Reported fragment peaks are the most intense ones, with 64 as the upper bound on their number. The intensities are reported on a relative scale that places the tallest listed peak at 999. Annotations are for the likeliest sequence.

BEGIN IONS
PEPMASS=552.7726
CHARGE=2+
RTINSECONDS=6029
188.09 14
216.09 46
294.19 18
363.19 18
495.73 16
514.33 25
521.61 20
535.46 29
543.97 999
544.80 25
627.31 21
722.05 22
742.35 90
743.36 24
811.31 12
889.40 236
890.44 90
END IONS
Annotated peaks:
543.97	p-H2O++
889.40	y(7)
742.35	y(6)
890.44	y(7) iso1
216.09	b(2)
514.33	y(4)
743.36	y(6) iso1
627.31	y(5)
294.19	y(2)
363.19	b(3)
188.09	a(2)
811.31	b(7)
Best hit: NTFDLGYFK
How sure: near certain
Other possibilities: nothing close
Modified residues: none; Calculated monoisotopic mass: 1103.5288 Da; Mass error: +1.7 ppm; Matched intensity: 93%; Bonds covered: 5 of 8; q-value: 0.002; Measured neutral mass: 1103.531 Da

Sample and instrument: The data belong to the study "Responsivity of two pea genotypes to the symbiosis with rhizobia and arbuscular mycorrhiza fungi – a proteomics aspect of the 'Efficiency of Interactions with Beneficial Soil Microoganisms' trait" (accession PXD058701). Biological source: Lathyrus oleraceus. Sample conditions: strain: k-8274 (cv. Vendevil, highly responsive); material: root; treatment: Rhizobium leguminosarum bv. viciae RCAM 1026 + arbuscular mycorrhizal fungi; time: 4 weeks growth; medium: non-sterile soil. The digesting enzyme was trypsin. Fragmentation by CID; spectra measured on LTQ Orbitrap. The fragment scans are low resolution (about ±0.5 m/z).